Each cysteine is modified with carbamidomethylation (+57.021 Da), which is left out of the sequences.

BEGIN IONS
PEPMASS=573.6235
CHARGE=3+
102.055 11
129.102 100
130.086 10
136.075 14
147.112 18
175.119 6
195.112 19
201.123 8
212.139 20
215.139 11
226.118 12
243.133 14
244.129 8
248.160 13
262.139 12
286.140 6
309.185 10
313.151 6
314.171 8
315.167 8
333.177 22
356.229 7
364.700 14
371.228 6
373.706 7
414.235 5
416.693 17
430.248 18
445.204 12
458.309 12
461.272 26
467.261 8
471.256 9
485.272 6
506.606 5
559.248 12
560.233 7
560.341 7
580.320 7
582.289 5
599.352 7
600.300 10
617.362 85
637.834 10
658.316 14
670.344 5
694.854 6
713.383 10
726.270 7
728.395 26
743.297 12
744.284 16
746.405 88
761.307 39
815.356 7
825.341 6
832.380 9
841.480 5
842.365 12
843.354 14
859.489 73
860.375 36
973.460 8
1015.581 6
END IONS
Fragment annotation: y1 +K (147.112); y2 +D (262.139); y3 +A (333.177); y4 +K (461.272); y5 +V (560.341); y6 +G (617.362); y6++ (309.185); y7 +E (746.405); y7++ (373.706); y8 +L (859.489); y8++ (430.248); y10 +GV (1015.581); y12++ +GS (580.320); y13++ +N(deam) (637.834); y14++ +N (694.854); b4 (445.204); b5 +N(deam) (560.233); b8 +GSG (761.307); b9 +V (860.375); b10 +L (973.460); y1-H2O (129.102); y1-NH3 (130.086); y2-H2O (244.129); y3-H2O (315.167); y6-H2O (599.352); y7-H2O (728.395); y7-H2O++ (364.700); y8-H2O (841.480); b3-H2O (313.151); b8-H2O (743.297); b8-NH3 (744.284); b9-H2O (842.365); b9-NH3 (843.354); a9 (832.380); internal LE-CO (215.139); internal LE (243.133); internal EGV (286.140); internal GVKA (356.229); internal EGVK (414.235); Imm-E (102.055)
Shortlist: {"SDKNN(deam)GSGVLEGVKADK": 0.99}
Mods: deamidation on N5; Chemical formula: C70H119N21O29; Theoretical neutral mass: 1717.8483 Da; From protein: Outer surface protein A (ospA, Q09087); Organism: Borreliella burgdorferi; Stretches of unproven order: S1-K3, G6-S7

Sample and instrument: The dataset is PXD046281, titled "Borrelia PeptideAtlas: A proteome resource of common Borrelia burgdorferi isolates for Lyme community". The biological source of the sample is Borreliella burgdorferi.